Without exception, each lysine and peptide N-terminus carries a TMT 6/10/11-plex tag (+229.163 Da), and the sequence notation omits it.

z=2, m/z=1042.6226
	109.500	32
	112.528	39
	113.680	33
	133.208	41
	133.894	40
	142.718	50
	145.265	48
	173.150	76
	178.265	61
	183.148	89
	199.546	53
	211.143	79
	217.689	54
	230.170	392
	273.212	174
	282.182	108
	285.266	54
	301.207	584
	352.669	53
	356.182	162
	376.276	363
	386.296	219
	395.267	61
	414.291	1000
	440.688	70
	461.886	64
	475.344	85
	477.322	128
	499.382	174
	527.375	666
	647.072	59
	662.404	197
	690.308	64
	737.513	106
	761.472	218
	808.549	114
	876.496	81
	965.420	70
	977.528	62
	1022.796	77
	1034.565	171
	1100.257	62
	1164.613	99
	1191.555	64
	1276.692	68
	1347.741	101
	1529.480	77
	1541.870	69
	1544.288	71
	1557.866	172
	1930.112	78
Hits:
1. ALLPLALEGTDVGQTK, near certain
PTMs: only the fixed ones
Calculated monoisotopic mass: 2083.2295 Da
Mass error: +0.6 ppm
Matched intensity: 74%
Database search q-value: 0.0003
Protein: Protein unc-45 homolog A (UNC45A, A0A8I3MH41)
Residues: 826-841
Protein's organism: Canis lupus
Observed mass: 2083.231 Da
Stretches of unproven order: P4-L5, L7-E8, G9-T10, G13-Q14
Labelled peaks:
	109.500	32 ?
	112.528	39 ?
	113.680	33 ?
	133.208	41 ?
	133.894	40 ?
	142.718	50 ?
	145.265	48 ?
	173.150	76 ?
	178.265	61 ?
	183.148	89 LP-CO internal
	199.546	53 ?
	211.143	79 LP internal
	217.689	54 ?
	230.170	392 whole tag
	273.212	174 a(1)
	282.182	108 PLA internal
	285.266	54 ?
	301.207	584 b(1)
	352.669	53 ?
	356.182	162 ?
	376.276	363 y(1)
	386.296	219 a(2)
	395.267	61 LPLA internal
	414.291	1000 b(2)
	440.688	70 ?
	461.886	64 ?
	475.344	85 ?
	477.322	128 y(2)
	499.382	174 a(3)
	527.375	666 b(3)
	647.072	59 ?
	662.404	197 y(4)
	690.308	64 ?
	737.513	106 b(5)
	761.472	218 y(5)
	808.549	114 b(6)
	876.496	81 y(6)
	965.420	70 ?
	977.528	62 ?
	1022.796	77 ?
	1034.565	171 y(8)
	1100.257	62 ?
	1164.613	99 ?
	1191.555	64 ?
	1276.692	68 y(10)
	1347.741	101 y(11)
	1529.480	77 ?
	1541.870	69 ?
	1544.288	71 ?
	1557.866	172 y(13)
	1930.112	78 ?

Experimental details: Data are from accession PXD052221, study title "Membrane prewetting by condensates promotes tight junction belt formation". The sample originates from Canis lupus familiaris. Peptides were generated by digestion with trypsin. What were the spectra measured on? Orbitrap Fusion Lumos.